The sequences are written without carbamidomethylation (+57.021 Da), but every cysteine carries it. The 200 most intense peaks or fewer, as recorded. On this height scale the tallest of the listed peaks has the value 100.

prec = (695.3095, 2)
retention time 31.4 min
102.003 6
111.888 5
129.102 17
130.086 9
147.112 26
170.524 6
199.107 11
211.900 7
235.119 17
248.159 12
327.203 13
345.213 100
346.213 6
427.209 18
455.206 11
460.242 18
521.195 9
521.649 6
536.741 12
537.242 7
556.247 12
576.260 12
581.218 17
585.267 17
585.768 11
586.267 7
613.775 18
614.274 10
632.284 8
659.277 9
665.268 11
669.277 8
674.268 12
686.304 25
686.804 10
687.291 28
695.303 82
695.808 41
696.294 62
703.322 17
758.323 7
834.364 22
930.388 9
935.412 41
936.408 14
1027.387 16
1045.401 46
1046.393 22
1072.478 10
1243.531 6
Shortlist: {"YGPHTMAGDDPTK": "confident, 99%"}
Modified residues: none; Calculated monoisotopic mass: 1388.6031 Da; Precursor error: +1.0 ppm; Intensity explained: 81%; Protein: Pyruvate dehydrogenase E1 component subunit alpha (BATR1942_05060, A0ABN3Z841); Residues: 271-283; Precursor neutral mass: 1388.604 Da
Assigned peaks:
- 129.102: y(1)-H2O
- 130.086: y(1)-NH3
- 147.112: y(1)
- 199.107: int(PT)
- 235.119: int(PH)
- 248.159: y(2)
- 327.203: y(3)-H2O
- 345.213: y(3)
- 346.213: y(3) 13C
- 427.209: a(4)
- 455.206: b(4)
- 460.242: y(4)
- 536.741: y(10)^2+
- 537.242: y(10)^2+ 13C
- 556.247: b(5)
- 576.260: y(11)-H2O^2+
- 585.267: y(11)^2+
- 585.768: y(11)^2+ 13C
- 586.267: y(11)^2+ 13C2
- 613.775: y(12)^2+
- 614.274: y(12)^2+ 13C
- 632.284: y(6)
- 669.277: b(6)-H2O
- 686.304: precursor-H2O^2+
- 686.804: precursor-H2O^2+ 13C
- 687.291: b(6)
- 695.303: precursor^2+
- 695.808: precursor^2+ 13C
- 703.322: y(7)
- 758.323: b(7)
- 834.364: y(8)
- 930.388: b(9)
- 935.412: y(9)
- 936.408: y(9) 13C
- 1027.387: b(10)-H2O
- 1045.401: b(10)
- 1072.478: y(10)

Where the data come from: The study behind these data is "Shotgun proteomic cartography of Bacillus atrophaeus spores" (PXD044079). Source organism: Bacillus atrophaeus ATCC 9372. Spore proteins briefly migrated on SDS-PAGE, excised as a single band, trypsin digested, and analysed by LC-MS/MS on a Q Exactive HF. Experimental condition: strain: ATCC 9372; material: spores; extract: SDS-PAGE single band, trypsin digest. Digestion enzyme: trypsin. Spectra from Q Exactive HF.